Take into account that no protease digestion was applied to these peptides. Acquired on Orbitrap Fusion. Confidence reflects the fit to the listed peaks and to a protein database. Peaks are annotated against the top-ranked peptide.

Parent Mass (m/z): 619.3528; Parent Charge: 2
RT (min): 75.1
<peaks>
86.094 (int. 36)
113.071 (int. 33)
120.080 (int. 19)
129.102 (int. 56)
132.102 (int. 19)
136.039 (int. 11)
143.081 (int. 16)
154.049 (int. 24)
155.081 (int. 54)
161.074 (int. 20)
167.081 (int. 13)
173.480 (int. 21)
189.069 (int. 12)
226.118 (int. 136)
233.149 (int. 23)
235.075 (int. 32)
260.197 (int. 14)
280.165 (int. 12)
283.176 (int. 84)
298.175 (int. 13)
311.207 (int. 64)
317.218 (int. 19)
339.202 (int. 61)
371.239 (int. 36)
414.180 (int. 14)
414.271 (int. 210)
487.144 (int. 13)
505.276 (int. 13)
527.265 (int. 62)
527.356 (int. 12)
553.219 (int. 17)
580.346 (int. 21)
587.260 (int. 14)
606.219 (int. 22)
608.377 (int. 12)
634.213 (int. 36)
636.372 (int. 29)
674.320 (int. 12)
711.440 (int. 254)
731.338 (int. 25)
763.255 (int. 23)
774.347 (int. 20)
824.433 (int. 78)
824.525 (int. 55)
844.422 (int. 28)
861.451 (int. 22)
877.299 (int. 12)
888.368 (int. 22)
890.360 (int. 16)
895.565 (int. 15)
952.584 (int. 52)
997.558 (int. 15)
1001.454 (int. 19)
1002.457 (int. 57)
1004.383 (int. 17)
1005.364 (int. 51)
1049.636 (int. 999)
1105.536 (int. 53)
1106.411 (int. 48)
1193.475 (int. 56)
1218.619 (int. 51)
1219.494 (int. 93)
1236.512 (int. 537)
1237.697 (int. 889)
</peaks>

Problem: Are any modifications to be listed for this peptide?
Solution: None to report.

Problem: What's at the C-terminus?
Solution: L/I (leucine or isoleucine).

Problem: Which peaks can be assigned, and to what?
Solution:
132.102: y1
260.197: y2
317.218: y3
414.271: y4
527.356: y5
711.440: y7
824.525: y8
895.565: y9
952.584: y10
1049.636: y11
189.069: b2
414.180: b5
527.265: b6
824.433: b9
161.074: a2
1237.697: precursor
226.118: int. PGA
280.165: int. LPS-H2O
283.176: int. PGK
298.175: int. LPS
339.202: int. PGAL
580.346: int. PSLPGK
86.094: imm(L/I)

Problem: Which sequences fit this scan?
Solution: GMPGALPSLPGKI [99%]

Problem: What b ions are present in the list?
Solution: b2, b5, b6 and b9.

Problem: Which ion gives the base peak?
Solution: Identity of m/z 1049.636: y11 - the last 11 residues (PGALPSLPGKI), charge 1+.

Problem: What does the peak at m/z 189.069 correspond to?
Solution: The signal at m/z 189.069 corresponds to b2, namely the first 2 residues (GM), charge 1+.